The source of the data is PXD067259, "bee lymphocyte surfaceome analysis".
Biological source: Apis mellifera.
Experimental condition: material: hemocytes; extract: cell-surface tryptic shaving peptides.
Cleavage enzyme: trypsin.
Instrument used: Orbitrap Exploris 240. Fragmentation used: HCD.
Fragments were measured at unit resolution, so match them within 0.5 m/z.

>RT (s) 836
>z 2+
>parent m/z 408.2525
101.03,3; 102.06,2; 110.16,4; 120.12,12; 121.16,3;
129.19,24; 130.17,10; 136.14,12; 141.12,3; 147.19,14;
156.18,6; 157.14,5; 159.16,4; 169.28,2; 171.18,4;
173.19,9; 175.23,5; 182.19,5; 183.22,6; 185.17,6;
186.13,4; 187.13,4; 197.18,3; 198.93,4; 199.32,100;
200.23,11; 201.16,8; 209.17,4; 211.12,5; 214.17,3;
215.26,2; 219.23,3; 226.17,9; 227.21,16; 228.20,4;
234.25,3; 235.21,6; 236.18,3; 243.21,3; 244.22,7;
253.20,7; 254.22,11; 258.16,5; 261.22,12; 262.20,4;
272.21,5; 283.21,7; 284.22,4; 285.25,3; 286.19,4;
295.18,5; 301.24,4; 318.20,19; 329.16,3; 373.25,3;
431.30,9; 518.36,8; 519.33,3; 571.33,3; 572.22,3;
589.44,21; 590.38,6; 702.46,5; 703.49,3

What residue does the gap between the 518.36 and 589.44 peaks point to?
Peak-to-peak difference 71.08; matches alanine (A), residue mass 71.04.

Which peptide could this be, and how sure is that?
LLASLGNK (0.99)

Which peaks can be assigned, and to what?
129.19: y1-H2O
147.19: y1
199.32: a2
209.17: b2-H2O
227.21: b2
243.21: y2-H2O
244.22: y2-NH3
261.22: y2
301.24: y3-NH3
318.20: y3
431.30: y4
518.36: y5
519.33: y5 M+1
571.33: y6-H2O
589.44: y6
590.38: y6 M+1
702.46: y7
703.49: y7 M+1

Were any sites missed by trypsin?
Count: 0.

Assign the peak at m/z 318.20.
m/z 318.20 is identified as y3, representing the last 3 residues (GNK), charge 1+.

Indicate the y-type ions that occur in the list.
y1, y2, y3, y4, y5, y6 and y7.